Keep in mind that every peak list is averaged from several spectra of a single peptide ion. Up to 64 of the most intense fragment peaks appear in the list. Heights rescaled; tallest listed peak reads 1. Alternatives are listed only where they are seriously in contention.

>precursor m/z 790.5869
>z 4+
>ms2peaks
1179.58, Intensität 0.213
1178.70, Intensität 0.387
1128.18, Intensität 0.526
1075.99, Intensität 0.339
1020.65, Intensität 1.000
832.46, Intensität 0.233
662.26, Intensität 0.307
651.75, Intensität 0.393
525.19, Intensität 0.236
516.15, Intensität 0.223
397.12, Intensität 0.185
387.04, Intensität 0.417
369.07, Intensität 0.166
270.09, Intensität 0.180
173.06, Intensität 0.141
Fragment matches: 369.07 b4-18, 387.04 b4, 397.12 y3, 516.15 b5, 525.19 y4, 651.75 y17^3+, 662.26 y5, 1020.65 y18^2+, 1075.99 y19-18^2+, 1128.18 b22^2+, 1178.70 y21^2+
Interpretation: VGDDEASETSQ[Deamidated]SPGHPSTVEENQDHQYSK
Confidence: 0.50
Alternative assignments: VGDDEASETSQSPGHPSTVEEN[Deamidated]QDHQYSK, probability 0.20; VGDDEASETSQSPGHPSTVEENQ[Deamidated]DHQYSK, probability 0.15; something else, probability 0.15
The site of the modification is ambiguous.

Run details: Species of origin: Zea mays. Fragmentation type: HCD. MS2 resolution: low (0.5 m/z tolerance).